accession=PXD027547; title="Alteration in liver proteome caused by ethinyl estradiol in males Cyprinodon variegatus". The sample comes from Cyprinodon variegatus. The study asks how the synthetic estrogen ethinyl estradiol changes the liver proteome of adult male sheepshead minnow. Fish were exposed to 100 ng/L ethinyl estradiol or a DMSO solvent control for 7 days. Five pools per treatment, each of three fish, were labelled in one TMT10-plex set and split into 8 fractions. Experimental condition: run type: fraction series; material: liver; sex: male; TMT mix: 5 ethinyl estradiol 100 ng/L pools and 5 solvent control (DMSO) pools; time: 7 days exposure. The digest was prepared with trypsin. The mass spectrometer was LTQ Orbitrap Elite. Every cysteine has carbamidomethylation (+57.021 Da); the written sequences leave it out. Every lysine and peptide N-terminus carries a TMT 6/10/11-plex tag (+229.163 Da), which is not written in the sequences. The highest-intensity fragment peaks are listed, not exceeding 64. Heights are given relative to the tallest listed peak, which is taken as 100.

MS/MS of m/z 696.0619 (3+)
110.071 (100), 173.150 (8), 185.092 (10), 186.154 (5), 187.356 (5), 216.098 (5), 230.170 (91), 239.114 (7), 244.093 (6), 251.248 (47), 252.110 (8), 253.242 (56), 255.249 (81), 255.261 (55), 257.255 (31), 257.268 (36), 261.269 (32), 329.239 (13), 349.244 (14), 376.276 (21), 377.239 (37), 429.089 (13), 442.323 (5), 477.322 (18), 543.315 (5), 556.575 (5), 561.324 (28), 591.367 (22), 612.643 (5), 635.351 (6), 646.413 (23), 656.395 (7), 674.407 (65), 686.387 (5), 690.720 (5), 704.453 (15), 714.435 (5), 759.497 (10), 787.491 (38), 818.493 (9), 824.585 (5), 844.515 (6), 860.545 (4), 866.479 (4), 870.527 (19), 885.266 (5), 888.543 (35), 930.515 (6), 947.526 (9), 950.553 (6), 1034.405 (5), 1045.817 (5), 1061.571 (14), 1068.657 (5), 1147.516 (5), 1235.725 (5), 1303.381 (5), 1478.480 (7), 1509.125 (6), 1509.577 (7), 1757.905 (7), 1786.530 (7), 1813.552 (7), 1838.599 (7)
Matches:
  FPSLLTHNENLNTK (very strong, 99%)
Modified residues: only the fixed ones
Mass error: +0.7 ppm
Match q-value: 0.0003
Protein: Ribosomal protein (A0A3Q2CH23)
Location: 133-146
Fragment matches: 376.276: y1; 477.322: y2; 591.367: y3; 704.453: y4; 818.493: y5; 1061.571: y7; 377.239: b1; 561.324: b3; 674.407: b4; 787.491: b5; 888.543: b6; 930.515: y6-17; 543.315: b3-18; 656.395: b4-18; 870.527: b6-18; 349.244: a1; 646.413: a4; 759.497: a5; 860.545: a6; 185.092: internal-PS; 216.098: internal-NT; 239.114: internal-TH; 244.093: internal-NE; 252.110: internal-HN; 110.071: imm. H; 230.170: tag ion